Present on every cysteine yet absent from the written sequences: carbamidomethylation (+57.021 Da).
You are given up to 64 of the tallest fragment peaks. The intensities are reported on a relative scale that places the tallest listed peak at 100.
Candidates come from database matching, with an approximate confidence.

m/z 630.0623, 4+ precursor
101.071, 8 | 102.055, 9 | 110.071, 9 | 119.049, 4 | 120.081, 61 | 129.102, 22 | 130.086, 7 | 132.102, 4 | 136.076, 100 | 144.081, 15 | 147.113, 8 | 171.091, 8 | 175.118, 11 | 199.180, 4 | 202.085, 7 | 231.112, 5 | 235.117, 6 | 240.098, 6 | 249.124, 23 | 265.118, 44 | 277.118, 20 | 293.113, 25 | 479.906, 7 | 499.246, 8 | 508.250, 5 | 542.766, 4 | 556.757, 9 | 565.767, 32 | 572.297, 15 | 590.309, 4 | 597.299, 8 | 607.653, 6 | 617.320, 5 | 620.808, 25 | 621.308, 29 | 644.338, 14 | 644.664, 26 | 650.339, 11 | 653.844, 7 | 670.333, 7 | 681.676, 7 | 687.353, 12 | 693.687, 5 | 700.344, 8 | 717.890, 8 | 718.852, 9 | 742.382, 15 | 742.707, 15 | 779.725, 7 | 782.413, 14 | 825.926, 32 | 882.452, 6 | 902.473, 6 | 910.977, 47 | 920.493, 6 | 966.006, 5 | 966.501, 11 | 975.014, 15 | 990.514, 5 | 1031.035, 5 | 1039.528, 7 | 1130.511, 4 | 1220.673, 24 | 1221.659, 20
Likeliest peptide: YEFEQGLSEKLSEQELEFRR
Posterior probability: 99%
Next best: none
Modifications: none; Molecular formula: C111H169N29O38; Precursor mass error: +0.7 ppm; Cleavages seen: 11 of 19; Species: Mus musculus
Fragment assignments:
101.071, 8 imm. Q | 102.055, 9 imm. E | 110.071, 9 ? | 119.049, 4 ? | 120.081, 61 imm. F | 129.102, 22 ? | 130.086, 7 ? | 132.102, 4 ? | 136.076, 100 imm. Y | 144.081, 15 ? | 147.113, 8 ? | 171.091, 8 ? | 175.118, 11 y1 | 199.180, 4 ? | 202.085, 7 ? | 231.112, 5 ? | 235.117, 6 ? | 240.098, 6 ? | 249.124, 23 internal-EF-CO | 265.118, 44 a2 | 277.118, 20 internal-EF | 293.113, 25 b2 | 479.906, 7 ? | 499.246, 8 ? | 508.250, 5 ? | 542.766, 4 ? | 556.757, 9 ? | 565.767, 32 ? | 572.297, 15 ? | 590.309, 4 y4-NH3 | 597.299, 8 y9++ | 607.653, 6 y15+++ | 617.320, 5 ? | 620.808, 25 ? | 621.308, 29 ? | 644.338, 14 ? | 644.664, 26 ? | 650.339, 11 y16+++ | 653.844, 7 y10++ | 670.333, 7 ? | 681.676, 7 ? | 687.353, 12 ? | 693.687, 5 ? | 700.344, 8 ? | 717.890, 8 y11++ | 718.852, 9 ? | 742.382, 15 y18+++ | 742.707, 15 ? | 779.725, 7 ? | 782.413, 14 y12++ | 825.926, 32 y13++ | 882.452, 6 y14++ | 902.473, 6 y15-NH3++ | 910.977, 47 y15++ | 920.493, 6 ? | 966.006, 5 y16-H2O++ | 966.501, 11 y16-NH3++ | 975.014, 15 y16++ | 990.514, 5 ? | 1031.035, 5 y17-NH3++ | 1039.528, 7 y17++ | 1130.511, 4 ? | 1220.673, 24 ? | 1221.659, 20 ?

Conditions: Organism(s): Mus musculus. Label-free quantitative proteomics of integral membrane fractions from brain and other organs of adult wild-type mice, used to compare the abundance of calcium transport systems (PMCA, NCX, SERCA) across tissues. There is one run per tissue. Recorded for this sample: genotype: wild type; material: heart; extract: integral membrane fraction (carbonate-extracted); time: adult. Proteins were proteolysed with trypsin.